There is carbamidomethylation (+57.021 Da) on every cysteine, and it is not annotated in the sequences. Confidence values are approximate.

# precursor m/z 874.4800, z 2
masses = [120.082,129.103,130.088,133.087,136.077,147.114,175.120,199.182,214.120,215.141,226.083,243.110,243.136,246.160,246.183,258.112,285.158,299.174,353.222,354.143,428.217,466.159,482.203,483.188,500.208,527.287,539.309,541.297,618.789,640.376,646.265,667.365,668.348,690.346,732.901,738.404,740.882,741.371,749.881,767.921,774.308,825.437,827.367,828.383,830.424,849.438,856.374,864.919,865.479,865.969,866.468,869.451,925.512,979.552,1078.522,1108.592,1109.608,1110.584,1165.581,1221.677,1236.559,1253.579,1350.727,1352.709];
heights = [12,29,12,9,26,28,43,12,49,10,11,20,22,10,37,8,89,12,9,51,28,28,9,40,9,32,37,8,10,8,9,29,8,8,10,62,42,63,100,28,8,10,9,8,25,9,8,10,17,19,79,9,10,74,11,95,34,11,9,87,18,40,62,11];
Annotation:
  175.12 y1 +R
  539.31 y4 +HNL
  667.37 y5 +Q
  738.40 y6 +A
  866.47 y7 +Q
  979.55 y8 +L
  1108.59 y9 +E
  1221.68 y10 +I
  1350.73 y11 +E
  767.92 y13++ +AL
  214.12 b2 +VN
  285.16 b3 +A
  527.29 b5 +LE
  640.38 b6 +I
  849.44 y7-NH3
  865.48 prec-H2O++
  865.97 prec-NH3++
  215.14 int LE-CO
  243.14 int LE
  299.17 int NAL
  428.22 int NALE
Suggested sequence: VNALEIELQAQHNLR (99%)
Chemical formula: C75H126N24O24
Monoisotopic mass: 1746.9377 Da
Intensity explained: 51%
Bonds covered: 11 of 14

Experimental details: The sample originates from Homo sapiens. The fragmentation method was HCD.